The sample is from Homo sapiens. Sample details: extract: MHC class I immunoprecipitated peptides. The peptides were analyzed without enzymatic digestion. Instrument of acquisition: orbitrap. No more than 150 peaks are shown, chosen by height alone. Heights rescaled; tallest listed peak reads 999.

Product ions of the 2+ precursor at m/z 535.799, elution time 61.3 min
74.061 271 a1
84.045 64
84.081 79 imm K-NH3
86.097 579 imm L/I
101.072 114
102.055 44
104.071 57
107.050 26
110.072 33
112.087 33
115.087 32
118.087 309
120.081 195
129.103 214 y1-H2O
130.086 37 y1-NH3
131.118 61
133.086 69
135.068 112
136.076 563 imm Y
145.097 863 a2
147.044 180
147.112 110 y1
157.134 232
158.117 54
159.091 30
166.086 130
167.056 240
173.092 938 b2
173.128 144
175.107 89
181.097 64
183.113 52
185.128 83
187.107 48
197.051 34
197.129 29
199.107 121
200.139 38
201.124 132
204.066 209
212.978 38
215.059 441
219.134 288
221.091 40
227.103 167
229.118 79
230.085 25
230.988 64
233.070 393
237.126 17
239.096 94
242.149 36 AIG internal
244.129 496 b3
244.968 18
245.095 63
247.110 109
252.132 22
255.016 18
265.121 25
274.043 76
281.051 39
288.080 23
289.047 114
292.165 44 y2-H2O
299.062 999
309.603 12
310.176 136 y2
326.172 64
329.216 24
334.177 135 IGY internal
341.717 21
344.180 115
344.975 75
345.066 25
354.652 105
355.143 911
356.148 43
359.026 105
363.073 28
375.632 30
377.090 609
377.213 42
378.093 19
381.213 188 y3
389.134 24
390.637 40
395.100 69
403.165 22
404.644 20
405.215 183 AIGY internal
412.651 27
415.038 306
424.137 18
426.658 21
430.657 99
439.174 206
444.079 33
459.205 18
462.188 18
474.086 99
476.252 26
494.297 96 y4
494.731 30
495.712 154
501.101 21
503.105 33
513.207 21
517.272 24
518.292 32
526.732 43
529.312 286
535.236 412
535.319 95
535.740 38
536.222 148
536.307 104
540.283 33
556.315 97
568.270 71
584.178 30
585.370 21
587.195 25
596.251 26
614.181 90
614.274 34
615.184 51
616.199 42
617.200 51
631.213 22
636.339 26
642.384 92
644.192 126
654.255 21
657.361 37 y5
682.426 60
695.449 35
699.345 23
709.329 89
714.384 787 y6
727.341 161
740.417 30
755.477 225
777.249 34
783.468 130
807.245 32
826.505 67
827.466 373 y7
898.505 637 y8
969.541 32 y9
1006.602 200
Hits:
* TAAIGYLAYK, almost certain, 99%
Modifications: none; Chemical formula: C51H79N11O14; Calculated monoisotopic mass: 1069.5808 Da; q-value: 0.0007; Protein match: CDGSH iron-sulfur domain-containing protein 1 (CISD1, Q9NZ45); Protein's organism: Homo sapiens; Residues whose order the peaks leave open: none